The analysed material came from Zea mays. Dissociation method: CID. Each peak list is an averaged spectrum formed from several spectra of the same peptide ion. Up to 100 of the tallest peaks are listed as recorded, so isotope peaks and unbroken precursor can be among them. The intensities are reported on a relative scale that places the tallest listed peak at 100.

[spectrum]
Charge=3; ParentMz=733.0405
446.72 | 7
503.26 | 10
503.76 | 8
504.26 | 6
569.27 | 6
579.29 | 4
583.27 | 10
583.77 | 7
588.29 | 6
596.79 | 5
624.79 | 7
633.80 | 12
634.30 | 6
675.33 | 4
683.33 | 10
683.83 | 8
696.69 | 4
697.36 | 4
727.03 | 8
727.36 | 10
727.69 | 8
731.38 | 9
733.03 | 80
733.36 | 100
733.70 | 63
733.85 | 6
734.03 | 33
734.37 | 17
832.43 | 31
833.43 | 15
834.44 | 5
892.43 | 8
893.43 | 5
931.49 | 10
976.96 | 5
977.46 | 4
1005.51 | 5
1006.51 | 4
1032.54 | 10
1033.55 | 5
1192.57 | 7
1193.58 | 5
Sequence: DSHRPWLLC(+57.02)TVTQVEEVK - 0.90
Elemental formula: C96H153N27O30S
Explained intensity: 90%
Backbone bonds with an ion: 6 of 17
Order not shown by the fragments: D1-L7, Q13-K18
Labelled peaks:
precursor³⁺ isotope	733.36
precursor³⁺	733.03
precursor³⁺ 2nd isotope	733.70
precursor³⁺ 3rd isotope	734.03
y7	832.43
y7 isotope	833.43
b10²⁺	633.80
b8²⁺	503.26
b9²⁺	583.27
precursor-H2O³⁺ isotope	727.36
y9	1032.54
y8	931.49
b11²⁺	683.33
y6	731.38
precursor-H2O³⁺	727.03
b8²⁺ isotope	503.76
b11²⁺ isotope	683.83
b7	892.43
precursor-H2O³⁺ 2nd isotope	727.69
b10-H2O²⁺	624.79
b9²⁺ isotope	583.77
b7²⁺	446.72
y10	1192.57
b10²⁺ isotope	634.30
b8²⁺ 2nd isotope	504.26
y7 2nd isotope	834.44
b7 isotope	893.43
y9 isotope	1033.55
b8	1005.51
y10 isotope	1193.58
y10²⁺	596.79
b8 isotope	1006.51